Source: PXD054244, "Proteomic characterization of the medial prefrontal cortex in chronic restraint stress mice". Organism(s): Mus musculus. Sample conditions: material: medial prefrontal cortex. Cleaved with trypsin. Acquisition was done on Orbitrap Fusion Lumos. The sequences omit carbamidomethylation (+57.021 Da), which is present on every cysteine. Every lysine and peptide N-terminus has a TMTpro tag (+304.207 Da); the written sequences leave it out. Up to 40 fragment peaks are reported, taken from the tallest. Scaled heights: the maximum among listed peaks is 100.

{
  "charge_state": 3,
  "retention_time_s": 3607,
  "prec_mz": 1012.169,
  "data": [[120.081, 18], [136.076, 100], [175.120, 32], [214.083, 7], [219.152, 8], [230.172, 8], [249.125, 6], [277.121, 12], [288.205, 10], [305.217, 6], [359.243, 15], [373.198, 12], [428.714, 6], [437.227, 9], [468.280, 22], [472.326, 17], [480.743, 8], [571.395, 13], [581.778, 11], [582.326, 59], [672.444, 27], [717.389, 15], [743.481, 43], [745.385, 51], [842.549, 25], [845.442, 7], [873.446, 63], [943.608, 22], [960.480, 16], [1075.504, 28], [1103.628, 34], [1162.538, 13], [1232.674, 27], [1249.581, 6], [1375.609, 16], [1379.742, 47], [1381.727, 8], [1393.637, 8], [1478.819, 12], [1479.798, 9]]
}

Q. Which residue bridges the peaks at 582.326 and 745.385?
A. Delta = 163.059; match: tyrosine (Y) (residue mass 163.063).

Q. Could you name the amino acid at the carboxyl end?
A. R, that is, arginine.

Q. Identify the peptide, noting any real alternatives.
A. YNYQSDSSGSYVFECTVATVLALR, probability 99%

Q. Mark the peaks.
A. immonium F 120.081 | immonium Y 136.076 | y1 175.120 | int. FE-CO 249.125 | int. FE 277.121 | y2 288.205 | cleaved tag 305.217 | y3 359.243 | b1 468.280 | y4 472.326 | y5 571.395 | b2 582.326 | y6 672.444 | a3 717.389 | y7 743.481 | b3 745.385 | y8 842.549 | b4 873.446 | y9 943.608 | b5 960.480 | b6 1075.504 | y10 1103.628 | b7 1162.538 | y11 1232.674 | b8 1249.581 | b10-H2O 1375.609 | y12 1379.742 | b10 1393.637 | y13 1478.819

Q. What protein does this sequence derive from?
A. Alanine--tRNA ligase, cytoplasmic (Aars1, Q8BGQ7), residues 487 to 510.